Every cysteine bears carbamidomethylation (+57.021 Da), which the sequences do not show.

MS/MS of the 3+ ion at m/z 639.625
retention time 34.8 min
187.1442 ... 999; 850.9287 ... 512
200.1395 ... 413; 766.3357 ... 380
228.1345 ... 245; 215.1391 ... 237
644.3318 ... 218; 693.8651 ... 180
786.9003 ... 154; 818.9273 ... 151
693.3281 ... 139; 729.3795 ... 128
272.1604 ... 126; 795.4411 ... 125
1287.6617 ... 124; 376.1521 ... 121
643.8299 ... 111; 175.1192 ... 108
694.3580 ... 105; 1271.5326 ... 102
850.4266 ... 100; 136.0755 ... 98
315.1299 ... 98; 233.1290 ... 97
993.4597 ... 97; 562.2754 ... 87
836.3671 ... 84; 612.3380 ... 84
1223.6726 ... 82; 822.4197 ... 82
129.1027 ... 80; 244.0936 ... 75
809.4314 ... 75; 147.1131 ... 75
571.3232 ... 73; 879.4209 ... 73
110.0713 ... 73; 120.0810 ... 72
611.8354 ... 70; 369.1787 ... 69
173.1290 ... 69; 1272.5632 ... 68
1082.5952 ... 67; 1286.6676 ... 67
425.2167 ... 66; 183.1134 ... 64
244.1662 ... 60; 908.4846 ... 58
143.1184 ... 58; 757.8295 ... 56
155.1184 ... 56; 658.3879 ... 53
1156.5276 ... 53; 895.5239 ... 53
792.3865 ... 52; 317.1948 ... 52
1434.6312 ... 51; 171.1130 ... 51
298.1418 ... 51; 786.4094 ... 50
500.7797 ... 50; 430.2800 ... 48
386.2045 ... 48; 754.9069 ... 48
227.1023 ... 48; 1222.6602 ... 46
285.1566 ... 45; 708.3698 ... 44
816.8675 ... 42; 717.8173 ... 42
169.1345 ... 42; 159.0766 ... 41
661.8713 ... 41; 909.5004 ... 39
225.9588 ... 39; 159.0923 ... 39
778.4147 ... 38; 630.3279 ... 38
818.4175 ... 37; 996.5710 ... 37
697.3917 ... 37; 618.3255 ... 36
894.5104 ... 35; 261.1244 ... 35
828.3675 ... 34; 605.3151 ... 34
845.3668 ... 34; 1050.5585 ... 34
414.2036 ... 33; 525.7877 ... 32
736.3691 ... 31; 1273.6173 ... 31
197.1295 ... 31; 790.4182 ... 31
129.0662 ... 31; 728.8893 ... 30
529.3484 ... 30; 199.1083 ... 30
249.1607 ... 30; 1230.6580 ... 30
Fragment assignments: y(1) +R (175.1192), y(3) +YS (425.2167), y(4) +H (562.2754), y(6) +VM (792.3865), y(7) +S (879.4209), y(8) +N (993.4597), y(9) +Y (1156.5276), y(10) +D (1271.5326), y(11) +Y (1434.6312), y(11)²⁺ (717.8173), y(12)²⁺ +P (766.3357), y(13)²⁺ +T (816.8675), y(14)²⁺ +G (845.3668), b(2) +NL (228.1345), b(3) +G (285.1566), b(4) +T (386.2045), b(14)²⁺ (828.3675), y(12)-NH3²⁺ (757.8295), y(14)-H2O²⁺ (836.3671), b(4)-NH3 (369.1787), a(2) (200.1395), internal LGT (272.1604), internal PYD (376.1521), immonium H (110.0713), immonium Y (136.0755)
Possible sequences: {"NLGTPYDYNSVMHYSR": "near certain, 99%"}
Mods: none
Calculated monoisotopic mass: 1915.8523 Da
Matched intensity: 29%
Bond coverage: 13 of 15
Neutral mass: 1915.853 Da
Stretches of unproven order: N1-L2, V11-M12

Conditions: organism=Scophthalmus maximus. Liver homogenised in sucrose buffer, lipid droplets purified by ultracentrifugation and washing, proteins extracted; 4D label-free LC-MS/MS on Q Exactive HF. Sample conditions: material: liver lipid droplets; time: 48 hours post-injection; treatment: PBS injection (control). The enzyme used for digestion was trypsin. Acquired on Q Exactive HF with HCD.